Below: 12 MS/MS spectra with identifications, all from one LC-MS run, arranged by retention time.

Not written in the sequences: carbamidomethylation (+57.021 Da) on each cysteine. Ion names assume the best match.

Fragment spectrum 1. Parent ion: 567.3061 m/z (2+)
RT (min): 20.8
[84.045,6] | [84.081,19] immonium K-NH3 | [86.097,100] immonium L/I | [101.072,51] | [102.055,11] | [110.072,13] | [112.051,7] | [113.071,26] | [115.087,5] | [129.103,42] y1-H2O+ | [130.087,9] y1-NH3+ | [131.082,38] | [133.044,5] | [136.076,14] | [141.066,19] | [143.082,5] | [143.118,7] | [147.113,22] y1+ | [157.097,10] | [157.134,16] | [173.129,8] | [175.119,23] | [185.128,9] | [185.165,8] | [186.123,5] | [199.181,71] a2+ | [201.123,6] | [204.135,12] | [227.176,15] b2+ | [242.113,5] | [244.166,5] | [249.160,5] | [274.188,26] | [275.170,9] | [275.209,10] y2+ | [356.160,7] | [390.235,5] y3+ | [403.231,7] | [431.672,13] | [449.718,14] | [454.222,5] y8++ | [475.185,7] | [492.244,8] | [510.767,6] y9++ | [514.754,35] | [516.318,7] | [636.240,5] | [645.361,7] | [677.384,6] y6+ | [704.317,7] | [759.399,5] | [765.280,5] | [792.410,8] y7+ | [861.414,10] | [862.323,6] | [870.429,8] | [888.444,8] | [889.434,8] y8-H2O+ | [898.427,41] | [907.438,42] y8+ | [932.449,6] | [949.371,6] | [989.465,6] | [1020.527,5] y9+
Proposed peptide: LIDDSTVDKK, 99%
Mods: none | Elemental formula: C48H84N12O19 | Monoisotopic mass: 1132.5976 Da | Precursor mass error: +0.1 ppm | Matched intensity: 39% | Protein: Ankyrin repeat protein 3 (GL50803_0061564, A0A644EY11) | Protein's organism: Giardia intestinalis
Probably mixed in: RFVEEAEAGK (2+), giving 204.135: y2+ | 275.170: y3+ | 861.414: b7+ | 932.449: b8+ | 989.465: b9+

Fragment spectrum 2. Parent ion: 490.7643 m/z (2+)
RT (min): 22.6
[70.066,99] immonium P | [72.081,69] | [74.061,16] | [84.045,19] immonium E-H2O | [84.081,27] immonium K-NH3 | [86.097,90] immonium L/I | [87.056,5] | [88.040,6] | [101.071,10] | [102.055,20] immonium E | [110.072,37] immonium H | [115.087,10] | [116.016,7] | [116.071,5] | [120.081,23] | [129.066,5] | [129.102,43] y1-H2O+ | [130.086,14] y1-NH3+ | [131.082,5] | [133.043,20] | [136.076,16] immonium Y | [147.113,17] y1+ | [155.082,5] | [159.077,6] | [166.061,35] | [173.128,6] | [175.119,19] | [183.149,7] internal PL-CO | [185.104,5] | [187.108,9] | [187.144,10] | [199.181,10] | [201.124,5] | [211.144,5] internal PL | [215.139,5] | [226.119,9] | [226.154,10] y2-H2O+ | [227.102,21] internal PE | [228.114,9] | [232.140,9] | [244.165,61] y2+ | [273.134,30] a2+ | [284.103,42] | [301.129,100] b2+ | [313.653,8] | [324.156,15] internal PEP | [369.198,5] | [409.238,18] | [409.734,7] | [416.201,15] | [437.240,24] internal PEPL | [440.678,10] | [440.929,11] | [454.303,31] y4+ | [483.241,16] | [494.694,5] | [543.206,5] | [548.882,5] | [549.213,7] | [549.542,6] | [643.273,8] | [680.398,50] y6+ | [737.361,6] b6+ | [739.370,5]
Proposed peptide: YHPEPLPK, 99%
Mods: none | Elemental formula: C47H69N11O12 | Monoisotopic mass: 979.5127 Da | Precursor mass error: +1.4 ppm | Matched intensity: 60% | Protein: Nitroreductase Fd-NR2 (GL50803_0022677, A8BCL1) | Protein's organism: Giardia intestinalis

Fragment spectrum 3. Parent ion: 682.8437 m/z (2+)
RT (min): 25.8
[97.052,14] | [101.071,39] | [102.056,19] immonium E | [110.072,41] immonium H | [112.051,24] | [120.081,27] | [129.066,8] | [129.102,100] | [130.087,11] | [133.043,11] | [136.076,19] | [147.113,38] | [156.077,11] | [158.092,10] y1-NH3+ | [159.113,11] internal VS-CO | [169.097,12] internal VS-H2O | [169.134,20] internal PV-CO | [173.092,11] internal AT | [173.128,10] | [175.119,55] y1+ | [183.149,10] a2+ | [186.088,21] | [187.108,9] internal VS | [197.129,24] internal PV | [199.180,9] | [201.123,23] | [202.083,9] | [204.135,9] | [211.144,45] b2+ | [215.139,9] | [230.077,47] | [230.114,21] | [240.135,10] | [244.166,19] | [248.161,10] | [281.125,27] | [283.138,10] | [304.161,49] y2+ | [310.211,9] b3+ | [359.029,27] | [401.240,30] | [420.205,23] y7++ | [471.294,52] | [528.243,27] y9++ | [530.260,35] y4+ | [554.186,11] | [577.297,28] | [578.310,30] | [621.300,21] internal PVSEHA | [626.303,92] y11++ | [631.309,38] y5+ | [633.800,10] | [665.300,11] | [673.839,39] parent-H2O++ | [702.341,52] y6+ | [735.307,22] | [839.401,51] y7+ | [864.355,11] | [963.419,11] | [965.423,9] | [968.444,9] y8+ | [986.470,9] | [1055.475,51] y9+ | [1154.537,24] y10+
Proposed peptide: LPVSEHATPEER, 99%
Mods: none | Elemental formula: C58H93N17O21 | Monoisotopic mass: 1363.6732 Da | Precursor mass error: -0.3 ppm | Matched intensity: 50% | Protein: Uncharacterized protein (GL50803_0011380, A8BGZ9) | Protein's organism: Giardia intestinalis

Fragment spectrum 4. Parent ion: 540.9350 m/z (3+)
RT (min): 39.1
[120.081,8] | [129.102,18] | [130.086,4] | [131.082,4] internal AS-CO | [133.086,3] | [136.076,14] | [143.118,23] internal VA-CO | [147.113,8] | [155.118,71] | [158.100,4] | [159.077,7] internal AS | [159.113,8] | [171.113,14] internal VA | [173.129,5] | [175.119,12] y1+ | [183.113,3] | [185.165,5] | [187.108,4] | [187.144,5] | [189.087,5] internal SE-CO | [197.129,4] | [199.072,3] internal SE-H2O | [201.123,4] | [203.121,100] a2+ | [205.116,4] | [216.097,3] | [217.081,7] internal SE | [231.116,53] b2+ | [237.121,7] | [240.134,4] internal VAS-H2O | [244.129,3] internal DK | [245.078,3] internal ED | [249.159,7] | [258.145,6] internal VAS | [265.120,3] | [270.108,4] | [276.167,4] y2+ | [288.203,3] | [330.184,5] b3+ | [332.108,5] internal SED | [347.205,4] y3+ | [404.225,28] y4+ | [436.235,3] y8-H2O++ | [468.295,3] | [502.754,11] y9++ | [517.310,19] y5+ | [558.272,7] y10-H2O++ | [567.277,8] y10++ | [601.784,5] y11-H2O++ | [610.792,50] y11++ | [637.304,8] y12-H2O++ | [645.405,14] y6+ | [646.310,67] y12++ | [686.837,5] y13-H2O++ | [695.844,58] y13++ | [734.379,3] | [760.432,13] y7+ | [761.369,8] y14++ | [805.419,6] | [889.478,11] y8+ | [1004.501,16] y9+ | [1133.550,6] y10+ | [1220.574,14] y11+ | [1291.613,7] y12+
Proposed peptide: VMVASEDEDKLGATR, 99%
Mods: none | Elemental formula: C66H113N19O26S | Monoisotopic mass: 1619.7825 Da | Precursor mass error: +0.4 ppm | Matched intensity: 75% | Protein: Dipeptidyl peptidase 1 (GL50803_008741, A8B4X1) | Protein's organism: Giardia intestinalis

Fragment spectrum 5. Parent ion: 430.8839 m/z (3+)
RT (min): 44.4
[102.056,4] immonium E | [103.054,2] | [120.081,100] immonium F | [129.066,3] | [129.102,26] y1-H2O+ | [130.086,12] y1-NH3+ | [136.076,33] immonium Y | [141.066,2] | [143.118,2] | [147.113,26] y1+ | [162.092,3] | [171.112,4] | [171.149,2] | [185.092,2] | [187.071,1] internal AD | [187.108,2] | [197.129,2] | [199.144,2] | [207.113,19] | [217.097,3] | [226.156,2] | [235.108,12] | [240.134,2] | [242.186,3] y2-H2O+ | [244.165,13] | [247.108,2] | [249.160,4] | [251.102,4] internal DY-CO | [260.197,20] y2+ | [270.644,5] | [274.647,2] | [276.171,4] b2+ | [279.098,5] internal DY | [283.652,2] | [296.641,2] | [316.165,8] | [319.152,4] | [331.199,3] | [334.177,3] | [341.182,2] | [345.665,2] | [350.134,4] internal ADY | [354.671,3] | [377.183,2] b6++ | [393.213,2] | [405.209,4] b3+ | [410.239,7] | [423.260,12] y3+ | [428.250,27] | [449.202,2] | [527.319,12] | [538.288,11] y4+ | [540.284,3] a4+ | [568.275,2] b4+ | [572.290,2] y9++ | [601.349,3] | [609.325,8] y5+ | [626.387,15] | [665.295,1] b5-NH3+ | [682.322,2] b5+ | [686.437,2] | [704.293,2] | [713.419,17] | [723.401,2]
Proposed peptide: FKEYNADYLK, 99%
Mods: none | Elemental formula: C61H87N13O18 | Monoisotopic mass: 1289.6292 Da | Precursor mass error: +0.5 ppm | Matched intensity: 58% | Protein: Uncharacterized protein (GL50803_009861, A8BL74) | Protein's organism: Giardia intestinalis

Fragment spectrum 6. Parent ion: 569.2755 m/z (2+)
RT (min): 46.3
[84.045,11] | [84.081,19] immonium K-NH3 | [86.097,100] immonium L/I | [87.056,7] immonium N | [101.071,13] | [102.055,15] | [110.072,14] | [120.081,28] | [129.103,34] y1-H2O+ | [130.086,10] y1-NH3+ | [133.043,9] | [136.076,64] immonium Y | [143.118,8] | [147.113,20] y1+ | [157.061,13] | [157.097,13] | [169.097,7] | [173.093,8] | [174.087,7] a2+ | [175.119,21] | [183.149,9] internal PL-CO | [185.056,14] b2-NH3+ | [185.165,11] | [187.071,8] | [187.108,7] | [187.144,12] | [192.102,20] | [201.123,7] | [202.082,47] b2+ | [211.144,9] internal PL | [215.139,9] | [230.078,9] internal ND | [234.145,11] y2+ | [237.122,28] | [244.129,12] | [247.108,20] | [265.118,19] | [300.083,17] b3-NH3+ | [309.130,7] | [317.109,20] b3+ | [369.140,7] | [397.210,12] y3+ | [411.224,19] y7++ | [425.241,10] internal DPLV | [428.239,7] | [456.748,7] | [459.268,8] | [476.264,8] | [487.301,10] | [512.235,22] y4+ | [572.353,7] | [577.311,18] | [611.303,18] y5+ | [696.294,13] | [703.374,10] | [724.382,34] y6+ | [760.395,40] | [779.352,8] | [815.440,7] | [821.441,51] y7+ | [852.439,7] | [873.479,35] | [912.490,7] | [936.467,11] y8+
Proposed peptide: SNDPLVDYSK, 99%
Mods: none | Elemental formula: C49H76N12O19 | Monoisotopic mass: 1136.5350 Da | Precursor mass error: +1.3 ppm | Matched intensity: 53% | Protein: Ankyrin repeat protein 1 (GL50803_00137703, A8B7V7) | Protein's organism: Giardia intestinalis

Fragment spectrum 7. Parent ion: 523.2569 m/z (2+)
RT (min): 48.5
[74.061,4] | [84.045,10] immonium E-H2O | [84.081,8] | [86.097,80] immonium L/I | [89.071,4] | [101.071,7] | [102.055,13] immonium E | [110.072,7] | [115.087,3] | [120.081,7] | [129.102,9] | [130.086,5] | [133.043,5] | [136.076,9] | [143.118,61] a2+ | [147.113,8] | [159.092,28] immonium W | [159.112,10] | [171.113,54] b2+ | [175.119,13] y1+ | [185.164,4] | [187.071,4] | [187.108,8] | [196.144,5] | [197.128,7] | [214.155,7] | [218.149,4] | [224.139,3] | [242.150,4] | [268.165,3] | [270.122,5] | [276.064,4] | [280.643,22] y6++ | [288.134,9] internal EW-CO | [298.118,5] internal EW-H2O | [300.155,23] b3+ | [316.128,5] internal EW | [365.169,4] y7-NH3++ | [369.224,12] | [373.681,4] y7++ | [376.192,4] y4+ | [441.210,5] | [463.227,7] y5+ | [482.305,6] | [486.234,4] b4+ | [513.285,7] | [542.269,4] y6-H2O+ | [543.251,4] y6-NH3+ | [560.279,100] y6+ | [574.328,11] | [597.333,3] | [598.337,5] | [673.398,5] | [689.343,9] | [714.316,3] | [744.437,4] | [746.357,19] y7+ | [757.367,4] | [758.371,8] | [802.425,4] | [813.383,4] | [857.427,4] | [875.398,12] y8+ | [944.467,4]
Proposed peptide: GIEWPSGGSR, 99%
Mods: none | Elemental formula: C45H68N14O15 | Monoisotopic mass: 1044.4989 Da | Precursor mass error: +0.4 ppm | Matched intensity: 67% | Protein: Uncharacterized protein (GL50803_0011354, A8BFE9) | Protein's organism: Giardia intestinalis
Probably mixed in: VSVCDIPPR (2+), giving 187.108: b2+ | 369.224: y3+ | 482.305: y4+ | 597.333: y5+ | 757.367: y6+

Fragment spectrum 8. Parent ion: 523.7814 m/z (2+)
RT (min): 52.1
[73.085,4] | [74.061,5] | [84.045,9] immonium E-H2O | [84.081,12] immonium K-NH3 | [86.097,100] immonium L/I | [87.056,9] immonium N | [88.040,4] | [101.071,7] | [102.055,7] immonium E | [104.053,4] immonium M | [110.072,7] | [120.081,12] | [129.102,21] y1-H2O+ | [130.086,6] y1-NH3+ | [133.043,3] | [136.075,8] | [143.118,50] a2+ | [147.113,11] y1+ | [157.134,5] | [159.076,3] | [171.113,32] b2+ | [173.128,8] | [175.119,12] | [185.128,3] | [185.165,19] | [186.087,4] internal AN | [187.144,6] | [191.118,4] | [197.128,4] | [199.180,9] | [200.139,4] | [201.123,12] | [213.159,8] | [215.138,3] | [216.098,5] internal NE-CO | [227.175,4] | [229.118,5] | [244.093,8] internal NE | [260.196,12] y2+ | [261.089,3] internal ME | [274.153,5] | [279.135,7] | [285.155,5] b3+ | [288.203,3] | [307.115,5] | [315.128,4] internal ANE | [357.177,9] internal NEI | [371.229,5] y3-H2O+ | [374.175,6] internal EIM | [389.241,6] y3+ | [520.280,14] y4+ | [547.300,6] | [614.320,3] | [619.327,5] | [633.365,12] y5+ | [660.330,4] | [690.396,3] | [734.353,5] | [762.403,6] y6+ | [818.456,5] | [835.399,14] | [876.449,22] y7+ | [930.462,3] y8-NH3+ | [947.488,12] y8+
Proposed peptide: VANEIMELK, 99%
Mods: none | Elemental formula: C45H79N11O15S | Monoisotopic mass: 1045.5478 Da | Precursor mass error: +0.4 ppm | Matched intensity: 64% | Protein: Kinase, SCY1 (GL50803_008805, A8BGL6) | Protein's organism: Giardia intestinalis

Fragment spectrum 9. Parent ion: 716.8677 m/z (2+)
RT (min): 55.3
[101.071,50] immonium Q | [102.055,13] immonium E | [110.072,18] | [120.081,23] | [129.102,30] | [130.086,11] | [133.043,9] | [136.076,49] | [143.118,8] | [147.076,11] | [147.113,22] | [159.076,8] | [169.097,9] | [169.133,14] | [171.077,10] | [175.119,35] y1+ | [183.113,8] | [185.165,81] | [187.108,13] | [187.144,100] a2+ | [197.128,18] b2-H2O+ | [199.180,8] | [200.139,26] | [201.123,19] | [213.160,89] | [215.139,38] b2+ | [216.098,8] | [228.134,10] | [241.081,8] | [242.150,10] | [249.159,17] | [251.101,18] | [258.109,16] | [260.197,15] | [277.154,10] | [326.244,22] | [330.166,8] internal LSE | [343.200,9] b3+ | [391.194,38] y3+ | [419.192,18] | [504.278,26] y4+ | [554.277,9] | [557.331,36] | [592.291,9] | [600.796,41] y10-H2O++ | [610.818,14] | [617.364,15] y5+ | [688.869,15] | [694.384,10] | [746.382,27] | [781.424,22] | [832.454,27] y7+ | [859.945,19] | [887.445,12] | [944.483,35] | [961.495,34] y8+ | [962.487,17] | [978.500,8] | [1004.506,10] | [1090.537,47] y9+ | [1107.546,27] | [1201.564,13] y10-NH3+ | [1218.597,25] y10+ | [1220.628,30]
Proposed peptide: TLQEENTLLSER, 99%
Mods: none | Elemental formula: C59H101N17O24 | Monoisotopic mass: 1431.7205 Da | Precursor mass error: +0.2 ppm | Matched intensity: 37% | Protein: Ankyrin repeat protein 1 (GL50803_005881, A8BHX8) | Protein's organism: Giardia intestinalis

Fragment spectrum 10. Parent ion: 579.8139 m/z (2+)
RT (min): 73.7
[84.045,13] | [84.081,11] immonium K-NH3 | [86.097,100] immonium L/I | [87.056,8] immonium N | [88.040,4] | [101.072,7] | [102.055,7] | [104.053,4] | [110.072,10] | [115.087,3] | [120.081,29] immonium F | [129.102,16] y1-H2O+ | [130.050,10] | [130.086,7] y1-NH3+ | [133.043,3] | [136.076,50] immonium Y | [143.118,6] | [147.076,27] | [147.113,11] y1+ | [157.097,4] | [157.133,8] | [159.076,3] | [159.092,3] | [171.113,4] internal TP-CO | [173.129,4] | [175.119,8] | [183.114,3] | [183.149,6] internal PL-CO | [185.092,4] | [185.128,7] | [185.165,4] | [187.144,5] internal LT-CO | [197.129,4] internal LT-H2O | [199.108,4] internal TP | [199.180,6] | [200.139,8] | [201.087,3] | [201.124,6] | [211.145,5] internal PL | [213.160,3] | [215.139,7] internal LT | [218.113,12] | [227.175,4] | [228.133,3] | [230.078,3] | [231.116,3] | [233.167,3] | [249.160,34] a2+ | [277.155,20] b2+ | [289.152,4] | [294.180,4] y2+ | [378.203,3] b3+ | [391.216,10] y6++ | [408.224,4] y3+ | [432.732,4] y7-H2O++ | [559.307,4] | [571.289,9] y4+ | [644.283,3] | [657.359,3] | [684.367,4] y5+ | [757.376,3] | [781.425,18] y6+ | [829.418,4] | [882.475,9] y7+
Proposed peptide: YLTPLYNFK, 99%
Mods: none | Elemental formula: C58H83N11O14 | Monoisotopic mass: 1157.6121 Da | Precursor mass error: +1.0 ppm | Matched intensity: 64% | Protein: Cilia- and flagella-associated protein 45 (GL50803_0013372, A8BWS4) | Protein's organism: Giardia intestinalis

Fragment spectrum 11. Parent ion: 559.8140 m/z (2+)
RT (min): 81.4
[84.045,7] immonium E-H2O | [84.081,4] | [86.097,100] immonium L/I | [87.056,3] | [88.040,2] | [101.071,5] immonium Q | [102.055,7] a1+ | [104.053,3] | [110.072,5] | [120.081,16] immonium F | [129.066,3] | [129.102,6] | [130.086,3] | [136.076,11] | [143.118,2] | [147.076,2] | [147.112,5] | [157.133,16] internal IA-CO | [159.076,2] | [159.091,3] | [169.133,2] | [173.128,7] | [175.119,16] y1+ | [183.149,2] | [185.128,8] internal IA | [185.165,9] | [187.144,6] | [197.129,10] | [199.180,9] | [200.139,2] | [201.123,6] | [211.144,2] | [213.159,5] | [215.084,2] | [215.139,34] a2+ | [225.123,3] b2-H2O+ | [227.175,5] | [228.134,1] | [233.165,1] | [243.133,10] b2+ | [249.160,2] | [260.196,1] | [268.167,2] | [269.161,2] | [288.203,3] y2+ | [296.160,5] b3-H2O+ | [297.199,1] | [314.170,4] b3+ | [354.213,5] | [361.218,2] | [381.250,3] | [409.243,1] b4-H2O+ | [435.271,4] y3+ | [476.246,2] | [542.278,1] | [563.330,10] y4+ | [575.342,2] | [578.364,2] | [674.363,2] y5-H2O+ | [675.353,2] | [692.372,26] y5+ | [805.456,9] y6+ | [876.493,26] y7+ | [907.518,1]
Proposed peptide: EIAIEQFIR, 99%
Mods: none | Elemental formula: C51H83N13O15 | Monoisotopic mass: 1117.6132 Da | Precursor mass error: +0.3 ppm | Matched intensity: 68% | Protein: Proteasome subunit beta (GL50803_0013127, A0A644F922) | Protein's organism: Giardia intestinalis

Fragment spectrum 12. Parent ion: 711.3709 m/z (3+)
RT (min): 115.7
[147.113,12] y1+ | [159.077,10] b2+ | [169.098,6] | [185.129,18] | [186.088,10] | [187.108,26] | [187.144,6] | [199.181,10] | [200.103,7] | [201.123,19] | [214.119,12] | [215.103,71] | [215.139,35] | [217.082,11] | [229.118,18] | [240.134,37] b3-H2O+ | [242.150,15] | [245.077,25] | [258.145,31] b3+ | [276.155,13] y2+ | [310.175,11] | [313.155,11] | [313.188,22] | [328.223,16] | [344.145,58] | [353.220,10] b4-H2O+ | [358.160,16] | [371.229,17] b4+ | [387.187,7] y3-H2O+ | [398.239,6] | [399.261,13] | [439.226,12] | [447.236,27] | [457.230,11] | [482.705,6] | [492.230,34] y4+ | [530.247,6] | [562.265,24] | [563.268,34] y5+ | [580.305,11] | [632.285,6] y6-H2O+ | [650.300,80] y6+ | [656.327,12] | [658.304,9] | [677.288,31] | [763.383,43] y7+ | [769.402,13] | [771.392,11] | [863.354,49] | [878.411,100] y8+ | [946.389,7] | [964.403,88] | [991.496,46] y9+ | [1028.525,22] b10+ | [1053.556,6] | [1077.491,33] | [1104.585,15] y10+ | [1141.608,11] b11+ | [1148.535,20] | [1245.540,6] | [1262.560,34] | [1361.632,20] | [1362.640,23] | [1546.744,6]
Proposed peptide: GTVLLQSAEELLDLSASEEK, 99%
Mods: none | Elemental formula: C91H154N22O36 | Monoisotopic mass: 2131.0896 Da | Precursor mass error: +0.6 ppm | Matched intensity: 37% | Protein: CCT-theta (GL50803_0013500, A8BAU7) | Protein's organism: Giardia intestinalis

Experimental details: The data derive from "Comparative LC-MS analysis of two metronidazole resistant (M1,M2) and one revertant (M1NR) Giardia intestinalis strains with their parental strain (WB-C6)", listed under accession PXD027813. The biological material was derived from Giardia lamblia ATCC 50803. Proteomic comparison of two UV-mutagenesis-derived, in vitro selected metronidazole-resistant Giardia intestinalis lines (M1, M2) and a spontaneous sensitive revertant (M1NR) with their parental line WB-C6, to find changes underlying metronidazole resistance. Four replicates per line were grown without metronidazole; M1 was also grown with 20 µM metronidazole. Trophozoites grown to 80% confluence in TYI-S-33, PBS-washed pellets lysed in octyl glucopyranoside/6 M urea, reduced, alkylated, on-filter trypsin digest; label-free 150 min C18 reversed-phase gradient on Q Exactive Plus Orbitrap. Conditions of this sample: material: trophozoite cells; medium: TYI-S-33; strain: WB-C6; genotype: parental, metronidazole sensitive. Cleaved with trypsin. For these measurements the instrument was Q Exactive Plus and fragmentation was done by HCD.